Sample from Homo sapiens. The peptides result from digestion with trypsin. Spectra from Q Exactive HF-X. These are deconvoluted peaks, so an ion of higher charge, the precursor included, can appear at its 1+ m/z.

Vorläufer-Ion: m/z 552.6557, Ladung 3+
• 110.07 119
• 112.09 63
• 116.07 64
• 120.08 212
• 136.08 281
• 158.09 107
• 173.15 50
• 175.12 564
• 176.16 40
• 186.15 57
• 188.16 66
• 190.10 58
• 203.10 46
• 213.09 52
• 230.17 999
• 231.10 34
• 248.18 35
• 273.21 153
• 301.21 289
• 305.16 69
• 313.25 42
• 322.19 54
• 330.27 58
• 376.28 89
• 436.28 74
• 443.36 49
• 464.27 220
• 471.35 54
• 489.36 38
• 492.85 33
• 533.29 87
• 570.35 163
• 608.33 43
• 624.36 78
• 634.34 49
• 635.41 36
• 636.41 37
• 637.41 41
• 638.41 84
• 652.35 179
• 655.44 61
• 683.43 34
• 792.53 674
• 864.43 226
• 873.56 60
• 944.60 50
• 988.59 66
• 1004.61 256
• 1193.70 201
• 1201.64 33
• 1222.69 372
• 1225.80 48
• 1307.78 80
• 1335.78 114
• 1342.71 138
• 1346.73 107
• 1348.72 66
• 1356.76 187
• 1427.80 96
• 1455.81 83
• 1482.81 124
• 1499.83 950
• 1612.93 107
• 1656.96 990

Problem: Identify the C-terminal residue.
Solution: Arginine (R)

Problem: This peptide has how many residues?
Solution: Length: 10 residues.

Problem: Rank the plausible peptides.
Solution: [+229.1629]-AYSTPDK[+229.1629]IFR
Confidence in the match: 99%
Close rivals: none found

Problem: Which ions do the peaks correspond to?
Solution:
- 175.12: y1 +R
- 322.19: y2 +F
- 792.53: y4 +K[+229.1629]I
- 1004.61: y6 +PD
- 301.21: b1 +[+229.1629]-A
- 464.27: b2 +Y
- 652.35: b4 +ST
- 864.43: b6 +PD
- 158.09: y1-NH3
- 305.16: y2-NH3
- 533.29: b3-H2O
- 634.34: b4-H2O
- 273.21: a1
- 436.28: a2
- 624.36: a4
- 570.35: internal-PDK[+229.1629]
- 683.43: internal-PDK[+229.1629]I
- 112.09: immonium R-NH3
- 120.08: immonium F
- 136.08: immonium Y
- 230.17: intact tag

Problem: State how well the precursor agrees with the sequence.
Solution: The calculated m/z is 552.6556, so the error is +0.3 ppm.

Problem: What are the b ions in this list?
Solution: b1, b2, b4 and b6.

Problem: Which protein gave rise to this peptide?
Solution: Calcium uptake protein 1, mitochondrial (MICU1, Q9BPX6), residues 120 to 129.